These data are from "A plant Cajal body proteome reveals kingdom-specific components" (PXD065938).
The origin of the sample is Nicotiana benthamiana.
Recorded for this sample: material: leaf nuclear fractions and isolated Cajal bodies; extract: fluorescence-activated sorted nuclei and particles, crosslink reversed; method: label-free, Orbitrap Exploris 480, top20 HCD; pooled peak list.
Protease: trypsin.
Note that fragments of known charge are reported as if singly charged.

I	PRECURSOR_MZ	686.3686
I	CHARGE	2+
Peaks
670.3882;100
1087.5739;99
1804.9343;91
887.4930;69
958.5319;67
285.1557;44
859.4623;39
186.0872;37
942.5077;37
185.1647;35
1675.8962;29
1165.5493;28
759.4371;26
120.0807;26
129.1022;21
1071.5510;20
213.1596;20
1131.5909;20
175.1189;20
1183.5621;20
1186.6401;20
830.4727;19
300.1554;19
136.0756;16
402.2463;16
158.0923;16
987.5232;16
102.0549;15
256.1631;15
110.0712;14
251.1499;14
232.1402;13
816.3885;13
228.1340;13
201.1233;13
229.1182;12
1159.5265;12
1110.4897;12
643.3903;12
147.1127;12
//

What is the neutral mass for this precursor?
Applying (m/z − 1.00728) × 2 yields 1370.723 Da.

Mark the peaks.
[(102.0549, "imm. E"), (158.0923, "a2"), (175.1189, "y1"), (186.0872, "b2"), (256.1631, "ALA internal"), (285.1557, "b3"), (300.1554, "AVE internal"), (759.4371, "y7"), (830.4727, "y8"), (887.4930, "y9"), (958.5319, "y10"), (1087.5739, "y11"), (1186.6401, "y12")]

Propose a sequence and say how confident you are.
NAVEAGASLEALAR
Estimated probability: 90%

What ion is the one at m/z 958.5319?
Identity of m/z 958.5319: y10 - the last 10 residues (AGASLEALAR), charge 1+.

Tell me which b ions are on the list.
b2 and b3.

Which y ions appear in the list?
y1, y7, y8, y9, y10, y11 and y12.

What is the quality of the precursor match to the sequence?
Compared with the calculated m/z (686.3650), the error amounts to +5.3 ppm.